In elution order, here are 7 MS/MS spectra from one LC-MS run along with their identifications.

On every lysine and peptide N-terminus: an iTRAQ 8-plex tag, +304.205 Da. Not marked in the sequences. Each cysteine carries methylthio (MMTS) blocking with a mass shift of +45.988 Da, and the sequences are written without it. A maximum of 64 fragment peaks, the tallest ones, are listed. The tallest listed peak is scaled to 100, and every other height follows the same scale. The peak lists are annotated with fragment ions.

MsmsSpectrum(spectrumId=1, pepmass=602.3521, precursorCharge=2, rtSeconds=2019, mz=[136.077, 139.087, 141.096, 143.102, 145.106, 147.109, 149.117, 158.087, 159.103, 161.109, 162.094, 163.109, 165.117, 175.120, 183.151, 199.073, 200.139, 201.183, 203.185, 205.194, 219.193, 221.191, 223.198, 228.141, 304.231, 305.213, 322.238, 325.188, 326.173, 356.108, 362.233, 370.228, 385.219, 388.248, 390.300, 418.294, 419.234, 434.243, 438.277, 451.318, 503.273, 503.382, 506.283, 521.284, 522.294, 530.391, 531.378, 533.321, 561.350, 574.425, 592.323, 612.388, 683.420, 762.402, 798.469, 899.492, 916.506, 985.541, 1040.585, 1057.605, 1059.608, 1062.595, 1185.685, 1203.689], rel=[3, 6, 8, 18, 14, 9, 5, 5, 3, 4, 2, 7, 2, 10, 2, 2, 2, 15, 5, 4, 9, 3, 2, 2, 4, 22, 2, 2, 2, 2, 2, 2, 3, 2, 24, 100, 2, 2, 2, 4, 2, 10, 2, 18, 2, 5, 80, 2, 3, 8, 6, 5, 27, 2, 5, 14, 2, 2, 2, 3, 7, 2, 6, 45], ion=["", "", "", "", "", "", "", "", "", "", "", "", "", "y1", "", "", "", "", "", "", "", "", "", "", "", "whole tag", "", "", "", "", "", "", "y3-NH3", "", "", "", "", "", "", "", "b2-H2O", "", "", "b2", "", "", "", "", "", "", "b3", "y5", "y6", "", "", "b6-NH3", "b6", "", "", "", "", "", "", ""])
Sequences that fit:
1. TDAPLNIR, probability 90%
PTMs: only the fixed ones
Calculated monoisotopic mass: 1202.6926 Da
Protein: Heat shock protein 75 kDa, mitochondrial (TRAP1, Q12931)

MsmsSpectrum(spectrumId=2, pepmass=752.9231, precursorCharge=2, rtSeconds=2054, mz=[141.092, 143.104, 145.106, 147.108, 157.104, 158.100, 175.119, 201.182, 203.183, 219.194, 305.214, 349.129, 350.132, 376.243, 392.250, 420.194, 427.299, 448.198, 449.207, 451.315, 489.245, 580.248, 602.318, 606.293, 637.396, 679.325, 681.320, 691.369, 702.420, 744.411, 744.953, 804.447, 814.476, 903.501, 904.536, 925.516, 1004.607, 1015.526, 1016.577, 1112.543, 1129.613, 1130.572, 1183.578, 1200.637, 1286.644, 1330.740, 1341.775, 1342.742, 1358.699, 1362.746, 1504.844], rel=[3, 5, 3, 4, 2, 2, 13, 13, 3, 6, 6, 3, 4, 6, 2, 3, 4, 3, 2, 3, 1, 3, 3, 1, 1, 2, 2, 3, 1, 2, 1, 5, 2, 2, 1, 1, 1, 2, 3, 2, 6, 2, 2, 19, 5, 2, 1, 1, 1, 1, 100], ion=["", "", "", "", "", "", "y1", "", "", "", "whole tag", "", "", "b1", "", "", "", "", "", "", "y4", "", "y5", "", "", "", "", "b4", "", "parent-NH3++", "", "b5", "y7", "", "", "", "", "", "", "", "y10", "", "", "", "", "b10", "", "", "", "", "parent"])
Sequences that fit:
1. ANSNLVLQADR, probability 99%
PTMs: only the fixed ones
Calculated monoisotopic mass: 1503.8312 Da
Protein: U5 small nuclear ribonucleoprotein 200 kDa helicase (SNRNP200, O75643)

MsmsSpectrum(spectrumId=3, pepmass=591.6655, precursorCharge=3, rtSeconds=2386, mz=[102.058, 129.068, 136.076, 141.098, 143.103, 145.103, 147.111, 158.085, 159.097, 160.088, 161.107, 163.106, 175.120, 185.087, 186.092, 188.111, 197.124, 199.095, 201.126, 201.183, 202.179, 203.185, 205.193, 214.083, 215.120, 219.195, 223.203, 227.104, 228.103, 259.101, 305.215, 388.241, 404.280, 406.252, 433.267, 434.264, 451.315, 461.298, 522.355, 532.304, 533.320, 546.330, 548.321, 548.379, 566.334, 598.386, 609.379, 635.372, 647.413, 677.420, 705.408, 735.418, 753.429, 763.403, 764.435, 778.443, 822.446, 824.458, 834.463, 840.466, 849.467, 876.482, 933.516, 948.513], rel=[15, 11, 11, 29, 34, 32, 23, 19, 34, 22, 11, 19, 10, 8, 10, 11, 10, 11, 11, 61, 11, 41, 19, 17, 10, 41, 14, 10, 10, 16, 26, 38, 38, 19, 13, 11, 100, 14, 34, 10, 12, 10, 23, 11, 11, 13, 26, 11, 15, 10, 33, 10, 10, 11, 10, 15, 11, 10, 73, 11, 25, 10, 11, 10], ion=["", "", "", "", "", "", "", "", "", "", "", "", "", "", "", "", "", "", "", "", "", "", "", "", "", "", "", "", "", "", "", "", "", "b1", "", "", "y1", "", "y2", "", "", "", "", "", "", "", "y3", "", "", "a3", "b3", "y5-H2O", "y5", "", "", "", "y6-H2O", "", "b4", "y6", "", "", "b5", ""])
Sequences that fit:
1. TWIEVSGSSAK, probability 90%
PTMs: only the fixed ones
Calculated monoisotopic mass: 1771.9930 Da

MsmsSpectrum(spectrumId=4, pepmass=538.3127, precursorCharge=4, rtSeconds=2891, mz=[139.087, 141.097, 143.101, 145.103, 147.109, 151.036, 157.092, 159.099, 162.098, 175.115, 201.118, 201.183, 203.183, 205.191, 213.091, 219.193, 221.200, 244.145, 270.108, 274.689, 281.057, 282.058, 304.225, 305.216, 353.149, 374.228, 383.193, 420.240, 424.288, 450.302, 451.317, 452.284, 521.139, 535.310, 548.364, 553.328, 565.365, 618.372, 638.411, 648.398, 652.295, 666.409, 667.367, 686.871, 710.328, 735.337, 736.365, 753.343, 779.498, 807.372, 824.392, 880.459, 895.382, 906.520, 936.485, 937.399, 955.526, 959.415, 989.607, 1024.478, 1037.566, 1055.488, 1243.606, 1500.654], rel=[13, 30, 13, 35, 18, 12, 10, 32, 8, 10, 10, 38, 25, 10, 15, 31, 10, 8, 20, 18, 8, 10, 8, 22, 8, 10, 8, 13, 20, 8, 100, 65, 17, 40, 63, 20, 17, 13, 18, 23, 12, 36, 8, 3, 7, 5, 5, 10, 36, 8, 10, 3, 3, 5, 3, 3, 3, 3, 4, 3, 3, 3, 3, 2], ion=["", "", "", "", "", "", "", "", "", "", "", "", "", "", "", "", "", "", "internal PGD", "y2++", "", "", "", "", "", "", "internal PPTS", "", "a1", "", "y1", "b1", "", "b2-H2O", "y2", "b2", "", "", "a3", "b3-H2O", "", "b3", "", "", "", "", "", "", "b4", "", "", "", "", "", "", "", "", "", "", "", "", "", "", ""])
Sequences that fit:
1. FTLLPPTSPGDTAPK, probability 90%
PTMs: only the fixed ones
Calculated monoisotopic mass: 2149.2244 Da
Protein: Mannosyl-oligosaccharide glucosidase (MOGS, Q13724)

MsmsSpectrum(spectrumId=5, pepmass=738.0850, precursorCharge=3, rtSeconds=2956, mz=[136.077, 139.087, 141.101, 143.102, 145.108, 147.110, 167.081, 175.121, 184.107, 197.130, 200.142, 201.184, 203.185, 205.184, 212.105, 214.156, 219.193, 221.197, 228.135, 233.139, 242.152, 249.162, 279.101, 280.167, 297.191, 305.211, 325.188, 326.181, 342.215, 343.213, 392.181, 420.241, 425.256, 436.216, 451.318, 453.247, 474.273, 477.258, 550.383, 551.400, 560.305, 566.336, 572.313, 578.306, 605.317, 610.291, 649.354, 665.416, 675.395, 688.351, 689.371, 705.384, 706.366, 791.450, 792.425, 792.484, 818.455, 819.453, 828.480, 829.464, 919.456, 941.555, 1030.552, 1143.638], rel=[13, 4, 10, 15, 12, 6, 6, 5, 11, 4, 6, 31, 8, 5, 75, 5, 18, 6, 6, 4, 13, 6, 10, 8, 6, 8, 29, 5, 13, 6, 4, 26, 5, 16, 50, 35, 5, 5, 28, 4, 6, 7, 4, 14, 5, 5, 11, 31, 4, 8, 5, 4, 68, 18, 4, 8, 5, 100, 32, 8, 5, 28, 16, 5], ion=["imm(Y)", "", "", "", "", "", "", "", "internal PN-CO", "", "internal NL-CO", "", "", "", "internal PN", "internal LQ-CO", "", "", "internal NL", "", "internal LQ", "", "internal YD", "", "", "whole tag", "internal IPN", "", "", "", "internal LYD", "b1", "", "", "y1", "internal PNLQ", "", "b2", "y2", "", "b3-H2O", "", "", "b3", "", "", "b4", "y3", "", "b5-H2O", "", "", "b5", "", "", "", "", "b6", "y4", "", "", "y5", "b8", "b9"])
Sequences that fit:
1. DGTAGIPNLQLYDVK, probability 99%
PTMs: only the fixed ones
Calculated monoisotopic mass: 2211.2361 Da
Protein: Eukaryotic translation initiation factor 2A (EIF2A, Q9BY44)

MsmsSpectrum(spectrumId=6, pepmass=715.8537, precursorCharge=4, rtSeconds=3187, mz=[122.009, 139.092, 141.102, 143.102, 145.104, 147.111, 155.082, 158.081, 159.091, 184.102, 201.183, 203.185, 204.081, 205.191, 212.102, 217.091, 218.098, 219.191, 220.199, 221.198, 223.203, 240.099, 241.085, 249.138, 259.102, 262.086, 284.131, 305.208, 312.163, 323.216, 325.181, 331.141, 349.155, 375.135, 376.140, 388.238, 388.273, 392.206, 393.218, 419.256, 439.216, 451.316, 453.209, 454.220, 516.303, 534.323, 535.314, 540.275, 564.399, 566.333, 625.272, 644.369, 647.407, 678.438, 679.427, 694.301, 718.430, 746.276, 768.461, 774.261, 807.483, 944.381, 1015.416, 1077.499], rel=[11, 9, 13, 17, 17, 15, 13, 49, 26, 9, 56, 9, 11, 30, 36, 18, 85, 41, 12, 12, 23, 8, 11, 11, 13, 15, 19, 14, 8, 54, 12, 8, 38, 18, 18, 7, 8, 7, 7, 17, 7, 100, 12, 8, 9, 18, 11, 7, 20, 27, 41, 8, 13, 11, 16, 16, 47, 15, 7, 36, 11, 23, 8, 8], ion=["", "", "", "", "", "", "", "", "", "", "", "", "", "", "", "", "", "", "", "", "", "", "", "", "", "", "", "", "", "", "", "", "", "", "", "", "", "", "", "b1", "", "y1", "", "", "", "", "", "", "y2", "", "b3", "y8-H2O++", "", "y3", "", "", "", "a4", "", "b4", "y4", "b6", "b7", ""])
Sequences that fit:
1. NCGCLGASPNLEQLQEENLK, probability 90%
PTMs: only the fixed ones
Calculated monoisotopic mass: 2859.3849 Da
Protein: Arginine--tRNA ligase, cytoplasmic (RARS1, P54136)

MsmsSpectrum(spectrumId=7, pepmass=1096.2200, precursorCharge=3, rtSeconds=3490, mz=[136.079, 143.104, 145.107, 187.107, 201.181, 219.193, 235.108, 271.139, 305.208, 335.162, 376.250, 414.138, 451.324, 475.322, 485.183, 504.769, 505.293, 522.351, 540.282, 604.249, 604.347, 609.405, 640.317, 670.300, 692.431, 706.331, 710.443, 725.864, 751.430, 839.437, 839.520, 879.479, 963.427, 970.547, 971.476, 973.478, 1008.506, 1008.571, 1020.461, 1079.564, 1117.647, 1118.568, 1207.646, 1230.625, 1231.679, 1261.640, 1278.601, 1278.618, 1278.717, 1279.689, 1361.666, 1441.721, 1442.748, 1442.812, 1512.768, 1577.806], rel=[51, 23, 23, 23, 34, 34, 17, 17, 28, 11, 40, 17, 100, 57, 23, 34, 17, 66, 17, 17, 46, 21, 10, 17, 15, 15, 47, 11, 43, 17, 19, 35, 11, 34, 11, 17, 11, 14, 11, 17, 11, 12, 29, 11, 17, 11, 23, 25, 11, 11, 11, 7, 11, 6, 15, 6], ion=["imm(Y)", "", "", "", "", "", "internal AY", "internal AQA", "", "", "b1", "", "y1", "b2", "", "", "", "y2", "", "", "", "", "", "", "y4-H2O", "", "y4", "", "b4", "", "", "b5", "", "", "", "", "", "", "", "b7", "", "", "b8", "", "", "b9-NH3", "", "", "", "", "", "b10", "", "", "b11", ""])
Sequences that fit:
1. AVEFQEAQAYADDNSLLFMETSAK, probability 90%
PTMs: only the fixed ones
Calculated monoisotopic mass: 3285.6325 Da
Protein: Ras-related protein Rab-5C (RAB5C, P51148)

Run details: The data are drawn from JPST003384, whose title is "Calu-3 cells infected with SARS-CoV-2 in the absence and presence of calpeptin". organism=Homo sapiens. Experimental condition: strain: Calu-3; material: cells. Protein cleavage by trypsin. Tandem mass spectra were obtained on TripleTOF 5600.